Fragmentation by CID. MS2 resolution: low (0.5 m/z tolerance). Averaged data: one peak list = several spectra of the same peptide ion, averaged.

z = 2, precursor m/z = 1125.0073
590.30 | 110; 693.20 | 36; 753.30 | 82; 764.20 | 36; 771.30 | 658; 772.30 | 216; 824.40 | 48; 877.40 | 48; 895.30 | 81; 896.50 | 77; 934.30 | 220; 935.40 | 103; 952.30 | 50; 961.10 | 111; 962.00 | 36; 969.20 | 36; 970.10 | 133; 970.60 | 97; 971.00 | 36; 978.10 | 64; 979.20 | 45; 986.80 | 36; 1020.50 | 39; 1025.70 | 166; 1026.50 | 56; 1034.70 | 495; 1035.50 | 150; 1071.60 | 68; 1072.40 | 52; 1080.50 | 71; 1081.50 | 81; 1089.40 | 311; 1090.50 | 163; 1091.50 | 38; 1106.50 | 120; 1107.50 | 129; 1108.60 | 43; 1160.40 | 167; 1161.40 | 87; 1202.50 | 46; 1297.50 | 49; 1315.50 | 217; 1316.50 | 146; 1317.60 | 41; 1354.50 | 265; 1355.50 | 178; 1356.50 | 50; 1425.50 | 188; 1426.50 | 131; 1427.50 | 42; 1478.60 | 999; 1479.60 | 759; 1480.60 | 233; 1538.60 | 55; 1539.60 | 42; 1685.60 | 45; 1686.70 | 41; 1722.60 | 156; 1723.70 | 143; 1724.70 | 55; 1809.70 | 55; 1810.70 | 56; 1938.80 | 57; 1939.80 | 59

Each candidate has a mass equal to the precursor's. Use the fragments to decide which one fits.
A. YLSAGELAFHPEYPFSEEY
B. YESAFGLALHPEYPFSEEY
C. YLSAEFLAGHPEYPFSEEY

Choose C, YLSAEFLAGHPEYPFSEEY. b and y ion matches: 14 for A, 15 for B and 20 for C.

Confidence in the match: confident
Fragment annotation: 693.20 b6-H2O | 753.30 y6-H2O | 771.30 y6 | 772.30 y6 M+1 | 824.40 b7 | 877.40 b8-H2O | 895.30 b8 | 934.30 y7 | 935.40 y7 M+1 | 952.30 b9 | 970.10 b17²⁺ | 986.80 y17²⁺ | 1034.70 b18²⁺ or y18-H2O²⁺ | 1089.40 b10 | 1090.50 b10 M+1 | 1160.40 y9 | 1161.40 y9 M+1 | 1315.50 b12 | 1316.50 b12 M+1 | 1354.50 y11 | 1355.50 y11 M+1 | 1425.50 y12 | 1426.50 y12 M+1 | 1478.60 b13 | 1479.60 b13 M+1 | 1538.60 y13 | 1539.60 y13 M+1 | 1685.60 y14 | 1686.70 y14 M+1 | 1722.60 b15 | 1723.70 b15 M+1 | 1809.70 b16 | 1810.70 b16 M+1 | 1938.80 b17 | 1939.80 b17 M+1